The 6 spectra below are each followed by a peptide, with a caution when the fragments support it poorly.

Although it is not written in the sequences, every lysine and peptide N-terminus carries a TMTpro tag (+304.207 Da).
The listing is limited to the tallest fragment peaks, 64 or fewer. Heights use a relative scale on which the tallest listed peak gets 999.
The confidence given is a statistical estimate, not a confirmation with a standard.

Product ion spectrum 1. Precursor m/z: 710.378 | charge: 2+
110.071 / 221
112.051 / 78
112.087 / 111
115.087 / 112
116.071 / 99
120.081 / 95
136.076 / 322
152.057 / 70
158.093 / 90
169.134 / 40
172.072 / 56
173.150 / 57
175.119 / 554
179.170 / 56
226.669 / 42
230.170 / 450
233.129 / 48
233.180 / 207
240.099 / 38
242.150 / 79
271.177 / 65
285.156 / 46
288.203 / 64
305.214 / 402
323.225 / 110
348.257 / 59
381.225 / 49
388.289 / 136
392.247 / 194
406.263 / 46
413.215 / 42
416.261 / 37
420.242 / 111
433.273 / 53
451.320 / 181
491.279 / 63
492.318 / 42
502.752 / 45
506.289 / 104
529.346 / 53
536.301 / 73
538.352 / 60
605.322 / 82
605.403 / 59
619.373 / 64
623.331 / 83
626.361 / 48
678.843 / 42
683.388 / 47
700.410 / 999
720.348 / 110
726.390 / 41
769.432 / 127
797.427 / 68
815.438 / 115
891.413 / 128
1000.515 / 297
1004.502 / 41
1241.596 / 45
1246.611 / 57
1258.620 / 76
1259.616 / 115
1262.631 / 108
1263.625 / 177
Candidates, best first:
* DANN(+0.98)GNLQLR, probability 0.99
Modifications: deamidation on N4 | Formula: C52[13C]7H99N17[15N]2O21 | Organism: Homo sapiens | Neutral mass: 1418.741 Da
Fragment assignments:
* 175.119 = y1
* 288.203 = y2
* 416.261 = y3
* 529.346 = y4
* 700.410 = y6
* 815.438 = y7
* 1000.515 = y9
* 420.242 = b1
* 491.279 = b2
* 605.322 = b3
* 720.348 = b4
* 891.413 = b6
* 1004.502 = b7
* 158.093 = y1-NH3
* 271.177 = y2-NH3
* 626.361 = y5-NH3
* 683.388 = y6-NH3
* 392.247 = a1
* 285.156 = int. GNL
* 413.215 = int. GNLQ
* 112.087 = R-NH3 immonium
* 305.214 = whole tag

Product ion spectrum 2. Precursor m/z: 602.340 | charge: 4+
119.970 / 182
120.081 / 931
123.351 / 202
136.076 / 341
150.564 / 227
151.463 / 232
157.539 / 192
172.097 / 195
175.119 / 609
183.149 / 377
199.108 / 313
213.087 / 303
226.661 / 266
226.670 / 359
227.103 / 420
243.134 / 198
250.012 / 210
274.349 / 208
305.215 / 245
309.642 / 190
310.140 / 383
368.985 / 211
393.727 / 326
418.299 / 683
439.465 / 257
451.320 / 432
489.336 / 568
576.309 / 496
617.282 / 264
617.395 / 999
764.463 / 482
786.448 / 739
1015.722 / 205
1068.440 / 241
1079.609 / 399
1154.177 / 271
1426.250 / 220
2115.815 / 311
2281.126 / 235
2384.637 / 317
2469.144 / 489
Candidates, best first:
* IAQFLSDIPETVPLSTVNR via the M+2 peak, probability 0.90
Modifications: only the fixed ones | Formula: C102[13C]7H179N25[15N]2O33 | Organism: Homo sapiens | Neutral mass: 2405.331 Da (M+2 peak)
Fragment assignments:
* 175.119 = y1
* 576.309 = y5
* 786.448 = y7
* 393.727 = y7^2
* 418.299 = b1
* 489.336 = b2
* 617.395 = b3
* 764.463 = b4
* 1079.609 = b7
* 199.108 = int. PE-CO
* 227.103 = int. PE
* 120.081 = F immonium
* 305.215 = whole tag

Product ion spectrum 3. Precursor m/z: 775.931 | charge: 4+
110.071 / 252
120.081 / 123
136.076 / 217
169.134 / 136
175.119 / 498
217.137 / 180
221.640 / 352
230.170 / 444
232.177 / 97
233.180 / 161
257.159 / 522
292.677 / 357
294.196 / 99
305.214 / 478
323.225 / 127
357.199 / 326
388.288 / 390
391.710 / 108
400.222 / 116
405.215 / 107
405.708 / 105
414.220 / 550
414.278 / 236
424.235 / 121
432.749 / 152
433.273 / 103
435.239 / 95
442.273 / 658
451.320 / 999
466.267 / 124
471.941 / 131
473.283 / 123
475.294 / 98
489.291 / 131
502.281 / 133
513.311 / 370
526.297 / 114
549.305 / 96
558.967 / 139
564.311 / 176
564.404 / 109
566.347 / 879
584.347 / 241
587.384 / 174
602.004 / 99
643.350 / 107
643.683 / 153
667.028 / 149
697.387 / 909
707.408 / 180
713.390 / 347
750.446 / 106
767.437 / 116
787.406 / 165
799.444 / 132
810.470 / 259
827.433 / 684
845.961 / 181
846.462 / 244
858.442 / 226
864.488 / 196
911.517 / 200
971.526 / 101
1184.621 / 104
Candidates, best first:
* HAAENPGKYNILGTNTIMDK via the M+1 peak, probability 0.50
* HAAENPGKYNILGTN(+0.98)TIMDK, probability 0.35
Deamidation and a 13C precursor both add about 1 Da.
Organism: Homo sapiens | Neutral mass: 3099.695 Da (M+1 peak)
Fragment assignments, taking the likeliest candidate:
* 451.320 = y1
* 566.347 = y2
* 697.387 = y3
* 810.470 = y4
* 911.517 = y5
* 442.273 = b1
* 221.640 = b1^2
* 513.311 = b2
* 257.159 = b2^2
* 584.347 = b3
* 292.677 = b3^2
* 713.390 = b4
* 357.199 = b4^2
* 827.433 = b5
* 414.220 = b5^2
* 707.408 = b8^2
* 471.941 = b8^3
* 526.297 = b9^3
* 845.961 = b10^2
* 564.311 = b10^3
* 602.004 = b11^3
* 405.215 = b5-H2O^2
* 405.708 = b5-NH3^2
* 414.278 = a1
* 587.384 = int. PGK
* 750.446 = int. PGKY
* 767.437 = int. GKYN
* 864.488 = int. PGKYN
* 110.071 = H immonium
* 136.076 = Y immonium
* 305.214 = whole tag
* 846.462 = b10^2 13C

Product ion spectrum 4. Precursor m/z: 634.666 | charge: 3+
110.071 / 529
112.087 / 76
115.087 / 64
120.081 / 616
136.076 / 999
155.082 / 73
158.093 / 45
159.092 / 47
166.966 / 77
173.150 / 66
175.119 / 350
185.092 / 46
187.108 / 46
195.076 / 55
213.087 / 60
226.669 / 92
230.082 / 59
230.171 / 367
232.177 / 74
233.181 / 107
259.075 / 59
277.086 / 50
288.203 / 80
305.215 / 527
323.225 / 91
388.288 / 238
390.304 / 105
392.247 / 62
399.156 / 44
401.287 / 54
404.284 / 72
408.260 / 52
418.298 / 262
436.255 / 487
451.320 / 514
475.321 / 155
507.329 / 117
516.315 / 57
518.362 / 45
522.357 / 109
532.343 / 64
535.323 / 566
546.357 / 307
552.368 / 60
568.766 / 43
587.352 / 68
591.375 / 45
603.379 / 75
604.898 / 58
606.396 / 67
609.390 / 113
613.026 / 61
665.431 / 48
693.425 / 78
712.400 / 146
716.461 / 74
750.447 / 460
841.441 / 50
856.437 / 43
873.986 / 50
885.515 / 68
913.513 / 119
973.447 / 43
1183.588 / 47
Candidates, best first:
* IGAFGYM(+15.99)ECSAK via the M+1 peak, probability 0.99
Modifications: oxidation on M7 | Formula: C72[13C]14H135N15[15N]4O24S2 | Organism: Homo sapiens | Neutral mass: 1900.976 Da (M+1 peak)
Fragment assignments:
* 451.320 = y1
* 522.357 = y2
* 609.390 = y3
* 712.400 = y4
* 841.441 = y5
* 418.298 = b1
* 475.321 = b2
* 546.357 = b3
* 693.425 = b4
* 750.447 = b5
* 913.513 = b6
* 591.375 = y3-H2O
* 390.304 = a1
* 518.362 = a3
* 665.431 = a4
* 885.515 = a6
* 259.075 = int. M(+15.99)E-H2O
* 277.086 = int. M(+15.99)E
* 120.081 = F immonium
* 136.076 = Y immonium
* 305.215 = whole tag

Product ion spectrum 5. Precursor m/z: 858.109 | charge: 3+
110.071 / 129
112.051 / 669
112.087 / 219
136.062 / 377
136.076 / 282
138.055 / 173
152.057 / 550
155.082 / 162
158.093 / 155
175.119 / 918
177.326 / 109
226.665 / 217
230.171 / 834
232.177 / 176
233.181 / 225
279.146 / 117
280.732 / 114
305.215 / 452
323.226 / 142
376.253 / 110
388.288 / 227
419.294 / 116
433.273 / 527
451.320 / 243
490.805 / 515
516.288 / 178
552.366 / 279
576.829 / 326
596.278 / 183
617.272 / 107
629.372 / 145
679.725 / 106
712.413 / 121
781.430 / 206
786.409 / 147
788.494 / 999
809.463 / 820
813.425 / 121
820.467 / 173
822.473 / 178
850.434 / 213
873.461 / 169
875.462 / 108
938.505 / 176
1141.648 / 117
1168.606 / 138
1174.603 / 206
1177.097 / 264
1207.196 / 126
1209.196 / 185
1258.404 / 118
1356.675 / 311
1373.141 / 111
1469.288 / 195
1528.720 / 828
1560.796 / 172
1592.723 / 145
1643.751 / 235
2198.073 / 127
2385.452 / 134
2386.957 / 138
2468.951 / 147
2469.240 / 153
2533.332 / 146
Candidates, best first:
* QKN(+0.98)GDTSTEEPM(+15.99)LNVQR, probability 0.90
Modifications: deamidation on N3 and oxidation on M12 | Formula: C94[13C]14H180N26[15N]4O39S | Organism: Homo sapiens | Neutral mass: 2571.305 Da
Fragment assignments:
* 175.119 = y1
* 516.288 = y4
* 629.372 = y5
* 873.461 = y7
* 1592.723 = y14
* 433.273 = b1
* 490.805 = b3^2
* 576.829 = b5^2
* 850.434 = b10^2
* 158.093 = y1-NH3
* 712.413 = y6-CH4SO
* 809.463 = y7-CH4SO
* 938.505 = y8-CH4SO
* 1356.675 = y12-CH4SO
* 1528.720 = y14-CH4SO
* 1643.751 = y15-CH4SO
* 112.087 = R-NH3 immonium
* 305.215 = whole tag

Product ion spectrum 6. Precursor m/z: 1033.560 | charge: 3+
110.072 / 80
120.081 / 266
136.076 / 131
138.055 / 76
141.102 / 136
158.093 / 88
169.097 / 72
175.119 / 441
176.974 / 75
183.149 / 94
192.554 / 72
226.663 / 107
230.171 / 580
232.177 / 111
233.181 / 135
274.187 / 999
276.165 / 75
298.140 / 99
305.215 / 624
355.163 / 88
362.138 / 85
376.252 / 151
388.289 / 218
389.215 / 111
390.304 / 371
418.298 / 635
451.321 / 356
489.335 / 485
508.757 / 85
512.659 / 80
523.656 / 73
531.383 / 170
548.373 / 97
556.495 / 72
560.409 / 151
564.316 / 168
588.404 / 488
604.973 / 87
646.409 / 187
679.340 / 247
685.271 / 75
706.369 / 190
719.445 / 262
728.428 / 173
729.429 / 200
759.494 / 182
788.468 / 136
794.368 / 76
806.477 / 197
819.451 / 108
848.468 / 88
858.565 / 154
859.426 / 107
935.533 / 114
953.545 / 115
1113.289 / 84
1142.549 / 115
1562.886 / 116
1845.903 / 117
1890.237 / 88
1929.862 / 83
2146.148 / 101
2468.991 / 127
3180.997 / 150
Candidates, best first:
* IAVMSFPAEGVESALKNNIEDVR via the M+1 peak, probability 0.98
Modifications: only the fixed ones | Formula: C124[13C]14H227N31[15N]4O42S | Organism: Homo sapiens | Neutral mass: 3097.658 Da (M+1 peak)
Fragment assignments:
* 175.119 = y1
* 274.187 = y2
* 389.215 = y3
* 859.426 = y7
* 1562.886 = y11
* 418.298 = b1
* 489.335 = b2
* 588.404 = b3
* 719.445 = b4
* 806.477 = b5
* 953.545 = b6
* 158.093 = y1-NH3
* 729.429 = y10-H2O^2
* 788.468 = b5-H2O
* 935.533 = b6-H2O
* 390.304 = a1
* 560.409 = a3
* 141.102 = int. PA-CO
* 169.097 = int. PA
* 298.140 = int. PAE
* 355.163 = int. PAEG
* 120.081 = F immonium
* 305.215 = whole tag

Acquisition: Derived from Homo sapiens. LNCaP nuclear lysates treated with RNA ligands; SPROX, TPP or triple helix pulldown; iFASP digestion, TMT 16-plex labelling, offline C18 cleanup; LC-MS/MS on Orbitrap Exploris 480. Sample conditions: strain: LNCaP; material: nuclear lysate. Protease: trypsin. Mass spectrometer Orbitrap Exploris 480, fragmentation HCD.